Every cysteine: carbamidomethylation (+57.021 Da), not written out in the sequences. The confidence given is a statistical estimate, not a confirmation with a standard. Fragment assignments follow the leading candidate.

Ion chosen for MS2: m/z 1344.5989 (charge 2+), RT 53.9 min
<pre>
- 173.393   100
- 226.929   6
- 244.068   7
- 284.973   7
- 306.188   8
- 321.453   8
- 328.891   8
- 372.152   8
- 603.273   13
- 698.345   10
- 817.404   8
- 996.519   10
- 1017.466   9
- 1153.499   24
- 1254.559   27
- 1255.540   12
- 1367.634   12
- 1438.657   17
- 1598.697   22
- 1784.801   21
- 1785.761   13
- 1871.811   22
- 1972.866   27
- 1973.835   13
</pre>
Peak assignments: 372.152 y3+, 603.273 b6+, 698.345 b7-H2O+, 817.404 b8+, 1153.499 y9+, 1254.559 y10+, 1367.634 y11+, 1438.657 y12+, 1598.697 y13+, 1784.801 y14+, 1871.811 y15+, 1972.866 y16+
Hits:
- TITDGDITSWCALTGDWFYLHTD [good, 90%]
Formula: C121H170N28O40S
Monoisotopic mass: 2687.1850 Da
Protein: Bifunctional protein PaaZ (paaZ2, A0A0D8FV67)
Taxon: Ferrimicrobium acidiphilum
Measured neutral mass: 2687.183 Da
Order not fixed by the main ion series: T1-D6, G15-L20, H21-D23

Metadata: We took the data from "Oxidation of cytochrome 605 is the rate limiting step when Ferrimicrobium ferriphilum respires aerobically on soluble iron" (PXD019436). Sample: Ferrimicrobium acidiphilum DSM 19497. Sample conditions: run type: fraction series; strain: DSM 19497; material: cells; fraction: basic reverse phase fraction 02. For digestion, trypsin was used. Peptides were fragmented with HCD and the spectra were recorded on Orbitrap Fusion.